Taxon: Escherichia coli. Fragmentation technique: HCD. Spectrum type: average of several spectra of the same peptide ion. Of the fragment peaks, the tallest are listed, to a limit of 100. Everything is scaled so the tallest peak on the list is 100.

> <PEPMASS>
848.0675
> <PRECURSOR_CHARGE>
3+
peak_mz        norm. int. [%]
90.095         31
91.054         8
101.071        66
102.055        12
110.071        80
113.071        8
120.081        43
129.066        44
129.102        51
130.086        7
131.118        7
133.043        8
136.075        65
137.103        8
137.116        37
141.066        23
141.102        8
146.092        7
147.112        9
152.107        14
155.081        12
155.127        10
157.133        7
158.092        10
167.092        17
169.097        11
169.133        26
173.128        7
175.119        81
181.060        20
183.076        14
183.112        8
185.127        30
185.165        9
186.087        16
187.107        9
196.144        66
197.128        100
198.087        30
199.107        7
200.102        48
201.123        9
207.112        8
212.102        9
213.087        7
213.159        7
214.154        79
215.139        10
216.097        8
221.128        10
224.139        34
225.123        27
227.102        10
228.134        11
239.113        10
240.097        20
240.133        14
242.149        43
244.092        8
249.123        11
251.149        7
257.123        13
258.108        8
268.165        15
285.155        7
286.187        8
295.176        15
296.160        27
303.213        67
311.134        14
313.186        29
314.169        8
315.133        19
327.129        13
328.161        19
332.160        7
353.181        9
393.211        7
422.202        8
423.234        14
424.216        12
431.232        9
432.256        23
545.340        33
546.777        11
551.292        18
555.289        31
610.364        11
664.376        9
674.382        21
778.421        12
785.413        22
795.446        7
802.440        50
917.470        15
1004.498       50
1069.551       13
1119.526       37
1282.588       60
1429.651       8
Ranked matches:
* QLAQQLNM(+57.02)EFYDSDQEIEKR (prob. 0.80)
* QLAQQLNME(+57.02)FYDSDQEIEKR (prob. 0.15)
The fragments leave the site open.
Protein: Shikimate kinase 1 (aroK, P0A6D7); Protein positions: 23-42
Assigned peaks (top candidate): 175.119 is y1, 303.213 is y2, 432.256 is y3, 545.340 is y4, 674.382 is y5, 802.440 is y6, 917.470 is y7, 1004.498 is y8, 1119.526 is y9, 1282.588 is y10, 1429.651 is y11, 242.149 is b2, 313.186 is b3, 158.092 is y1-NH3, 286.187 is y2-NH3, 785.413 is y6-NH3, 393.211 is y6-NH3(2+), 224.139 is b2-H2O, 225.123 is b2-NH3, 295.176 is b3-H2O, 296.160 is b3-NH3, 423.234 is b4-H2O, 424.216 is b4-NH3, 551.292 is b5-H2O, 664.376 is b6-H2O, 778.421 is b7-H2O, 101.071 is a1, 214.154 is a2, 157.133 is int. LA-CO, 185.127 is int. LA, 200.102 is int. AQ, 216.097 is int. DQ-CO, 228.134 is int. LN, 240.097 is int. QE-H2O, 244.092 is int. DQ, 257.123 is int. QQ, 258.108 is int. QE, 311.134 is int. FY, 328.161 is int. AQQ, 102.055 is E immonium, 120.081 is F immonium, 136.075 is Y immonium